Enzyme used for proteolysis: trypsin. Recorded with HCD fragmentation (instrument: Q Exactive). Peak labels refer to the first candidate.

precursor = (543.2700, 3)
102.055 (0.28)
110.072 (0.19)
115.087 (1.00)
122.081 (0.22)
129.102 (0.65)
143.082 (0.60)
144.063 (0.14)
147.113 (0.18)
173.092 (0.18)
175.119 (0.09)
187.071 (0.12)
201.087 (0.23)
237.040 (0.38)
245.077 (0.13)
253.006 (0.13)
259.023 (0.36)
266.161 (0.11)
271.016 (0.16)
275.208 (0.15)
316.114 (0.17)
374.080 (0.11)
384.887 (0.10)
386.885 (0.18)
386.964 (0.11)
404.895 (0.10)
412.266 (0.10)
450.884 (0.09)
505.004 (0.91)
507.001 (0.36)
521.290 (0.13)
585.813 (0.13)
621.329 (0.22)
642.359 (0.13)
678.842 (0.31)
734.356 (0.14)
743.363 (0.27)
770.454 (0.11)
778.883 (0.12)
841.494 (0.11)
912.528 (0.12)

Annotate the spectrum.
147.113 is y1 +K, 275.208 is y2 +K, 412.266 is y3 +H, 642.359 is y5 +TE, 770.454 is y6 +K, 841.494 is y7 +A, 912.528 is y8 +A, 521.290 is y9 2+ +E, 585.813 is y10 2+ +E, 621.329 is y11 2+ +A, 678.842 is y12 2+ +D, 743.363 is y13 2+ +E, 778.883 is y14 2+ +A, 143.082 is b2 +AA, 129.102 is y1-H2O, 734.356 is y13-H2O 2+, 115.087 is a2, 173.092 is AE-CO internal, 187.071 is DA internal, 201.087 is AE internal, 245.077 is ED internal, 266.161 is HK internal, 316.114 is AED internal, 102.055 is imm(E), 110.072 is imm(H)

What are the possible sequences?
AAEDAEEAAKTEHKK
P(correct): 99%